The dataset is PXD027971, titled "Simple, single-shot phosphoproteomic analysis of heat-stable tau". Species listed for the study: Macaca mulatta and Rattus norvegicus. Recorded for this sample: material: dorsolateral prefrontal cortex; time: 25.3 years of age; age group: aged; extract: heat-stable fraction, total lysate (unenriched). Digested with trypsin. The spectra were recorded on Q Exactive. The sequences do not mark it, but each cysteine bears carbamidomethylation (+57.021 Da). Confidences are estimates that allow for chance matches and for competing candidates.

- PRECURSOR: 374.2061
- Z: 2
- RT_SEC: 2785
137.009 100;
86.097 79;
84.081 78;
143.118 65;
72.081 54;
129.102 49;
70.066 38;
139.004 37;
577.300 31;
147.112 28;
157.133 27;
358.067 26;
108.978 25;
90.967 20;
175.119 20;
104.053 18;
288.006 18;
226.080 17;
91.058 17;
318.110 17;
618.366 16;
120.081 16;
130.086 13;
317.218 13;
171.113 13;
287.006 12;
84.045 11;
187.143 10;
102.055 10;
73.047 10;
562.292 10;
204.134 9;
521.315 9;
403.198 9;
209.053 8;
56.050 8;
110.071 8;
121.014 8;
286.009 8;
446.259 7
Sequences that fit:
- AVMEGIK [confident, 99%]
Modifications: none | Elemental formula: C32H58N8O10S | Calculated mass: 746.3997 Da | Error: -2.7 ppm | Bonds covered: 4 of 6 | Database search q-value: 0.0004 | Neutral mass: 746.398 Da
Peak labels: {"imm L/I": 86.097, "imm K-NH3": 84.081, "a2": 143.118, "imm V": 72.081, "y1-H2O": 129.102, "y5": 577.300, "y1": 147.112, "imm M": 104.053, "internal-MEG": 318.110, "y1-NH3": 130.086, "y3": 317.218, "b2": 171.113, "imm E-H2O": 84.045, "imm E": 102.055, "y4": 446.259}